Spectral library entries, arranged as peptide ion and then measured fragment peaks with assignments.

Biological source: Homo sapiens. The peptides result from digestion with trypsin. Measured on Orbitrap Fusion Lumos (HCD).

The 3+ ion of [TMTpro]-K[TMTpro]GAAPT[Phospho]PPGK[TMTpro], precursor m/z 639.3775
110.0713 Th, 0.084
167.0815 Th, 0.068
175.1189 Th, 0.140
181.0971 Th, 0.173
209.0921 Th, 0.106
230.1703 Th, 0.270
233.1803 Th, 0.185
244.1656 Th, 0.160
278.1500 Th, 0.068
303.2008 Th, 0.099 y3 2+
305.2146 Th, 0.346 intact tag
323.2252 Th, 0.087
348.2568 Th, 0.131
351.7273 Th, 0.239 y4 2+
369.2618 Th, 0.065 b1 2+
388.2881 Th, 0.267
397.7729 Th, 0.068 b2 2+
404.2830 Th, 0.187
419.2940 Th, 0.170
433.2914 Th, 0.447 b3 2+
451.3203 Th, 0.349 y1
454.8125 Th, 0.236
468.8100 Th, 0.643 b4 2+
484.1806 Th, 0.061
508.3418 Th, 0.223 y2
521.2840 Th, 0.066
527.2882 Th, 0.134
535.6202 Th, 0.099
541.2954 Th, 0.219
541.3127 Th, 0.079
545.8654 Th, 0.064
547.2991 Th, 0.087
548.3734 Th, 0.091
558.8550 Th, 0.632 b6-H3PO4 2+
567.8604 Th, 0.131
580.3628 Th, 0.062
593.3845 Th, 0.079
605.3947 Th, 0.764 y3
606.7191 Th, 0.154 p-H3PO4 3+
612.7225 Th, 0.077
651.8676 Th, 0.065
702.4474 Th, 1.000 y4
737.5165 Th, 0.079 b1
775.4761 Th, 0.091
776.4749 Th, 0.102
782.4942 Th, 0.078
785.4839 Th, 0.069 y5-H3PO4
813.4794 Th, 0.247
829.0070 Th, 0.103
832.5153 Th, 0.104
837.5801 Th, 0.098 a3
838.0125 Th, 0.067
838.5110 Th, 0.089
865.5748 Th, 0.200 b3
882.5367 Th, 0.109 y6-H3PO4
908.6166 Th, 0.070 a4
936.6125 Th, 0.250 b4
955.5663 Th, 0.118
956.5638 Th, 0.170
960.5791 Th, 0.071
962.5834 Th, 0.075
1116.7028 Th, 0.109 b6-H3PO4
1495.8687 Th, 0.063
1497.8621 Th, 0.086
Match confidence: 99%

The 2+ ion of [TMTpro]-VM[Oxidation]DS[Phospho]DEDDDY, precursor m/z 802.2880
136.0758 Th, 0.397 imm(Y)
165.0548 Th, 0.147
169.1337 Th, 0.048
182.0813 Th, 0.259 y1
185.0558 Th, 0.147
199.0715 Th, 0.050
203.0665 Th, 0.105
216.0657 Th, 0.039
227.0665 Th, 0.050
227.1029 Th, 0.047
228.0981 Th, 0.060
230.1704 Th, 0.121
231.0614 Th, 0.177
231.0977 Th, 0.041
233.1804 Th, 0.053
237.0872 Th, 0.046
245.0770 Th, 0.044
251.1029 Th, 0.107
254.0774 Th, 0.039
262.0713 Th, 0.059
263.0698 Th, 0.044
276.1631 Th, 0.079
279.0978 Th, 0.045 y2-H2O
296.0880 Th, 0.039
297.1084 Th, 0.128 y2
300.0829 Th, 0.153
305.2147 Th, 0.279 intact tag
323.2253 Th, 0.059
336.1881 Th, 0.037
342.0936 Th, 0.054
346.0885 Th, 0.073 DDD internal
357.7093 Th, 0.114
370.6989 Th, 0.044
376.2882 Th, 0.342 a1
383.1200 Th, 0.044
388.2883 Th, 0.110
389.7084 Th, 0.119
393.7015 Th, 0.323
402.6980 Th, 0.098
404.2832 Th, 1.000 b1
411.1151 Th, 0.050
425.7008 Th, 0.182
429.1254 Th, 0.062
447.1183 Th, 0.044
451.3203 Th, 0.129
458.2227 Th, 0.041
487.3204 Th, 0.210 b2-CH4SO
504.3471 Th, 0.045
506.7308 Th, 0.043
515.7363 Th, 0.047
544.1526 Th, 0.039
551.3188 Th, 0.491 b2
602.3472 Th, 0.096 b3-CH4SO
666.3456 Th, 0.082 b3
671.3690 Th, 0.038
727.4676 Th, 0.040
786.3954 Th, 0.197
850.3933 Th, 0.166 b5-H3PO4
887.4429 Th, 0.040
915.4374 Th, 0.066
979.4355 Th, 0.057 b6-H3PO4
1030.4640 Th, 0.065
1145.4912 Th, 0.055
1260.5171 Th, 0.056
Match confidence: 99%